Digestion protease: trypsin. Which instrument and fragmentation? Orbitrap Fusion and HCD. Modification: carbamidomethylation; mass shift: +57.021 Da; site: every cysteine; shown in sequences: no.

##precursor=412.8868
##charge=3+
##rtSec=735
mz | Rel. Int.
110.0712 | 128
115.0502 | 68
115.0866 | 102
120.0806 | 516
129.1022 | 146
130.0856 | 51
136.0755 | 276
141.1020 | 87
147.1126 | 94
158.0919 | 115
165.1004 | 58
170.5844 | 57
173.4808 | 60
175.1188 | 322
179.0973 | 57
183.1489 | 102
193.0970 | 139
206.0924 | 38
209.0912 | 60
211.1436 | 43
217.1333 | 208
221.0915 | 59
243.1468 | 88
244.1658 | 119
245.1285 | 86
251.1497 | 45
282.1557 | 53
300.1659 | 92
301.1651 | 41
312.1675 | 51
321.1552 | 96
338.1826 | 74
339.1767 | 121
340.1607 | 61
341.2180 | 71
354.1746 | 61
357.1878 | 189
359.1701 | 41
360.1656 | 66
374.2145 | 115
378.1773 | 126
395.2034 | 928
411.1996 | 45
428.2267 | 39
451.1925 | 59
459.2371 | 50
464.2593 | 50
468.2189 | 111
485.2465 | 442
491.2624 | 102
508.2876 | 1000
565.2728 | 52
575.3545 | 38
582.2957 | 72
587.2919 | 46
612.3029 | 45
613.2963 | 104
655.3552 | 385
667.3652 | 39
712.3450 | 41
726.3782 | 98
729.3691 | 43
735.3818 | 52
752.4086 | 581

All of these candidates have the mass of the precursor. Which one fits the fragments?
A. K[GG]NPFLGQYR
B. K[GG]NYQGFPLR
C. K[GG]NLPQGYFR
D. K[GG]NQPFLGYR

Answer: D

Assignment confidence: 0.99
Fragment matches: y1 = 175.1188 | y2 = 338.1826 | y3 = 395.2034 | y4 = 508.2876 | y5 = 655.3552 | y6 = 752.4086 | b2 = 357.1878 | b2²⁺ = 179.0973 | b3 = 485.2465 | b4 = 582.2957 | b5 = 729.3691 | y1-NH3 = 158.0919 | y2-NH3 = 321.1552 | y3-NH3 = 378.1773 | y4-NH3 = 491.2624 | y6-NH3 = 735.3818 | b2-H2O = 339.1767 | b2-NH3 = 340.1607 | b2-NH3²⁺ = 170.5844 | b3-NH3 = 468.2189 | b4-NH3 = 565.2728 | b5-NH3 = 712.3450 | internal GY-CO = 193.0970 | internal PF-CO = 217.1333 | internal GY = 221.0915 | internal PF = 245.1285 | imm(F) = 120.0806 | imm(Y) = 136.0755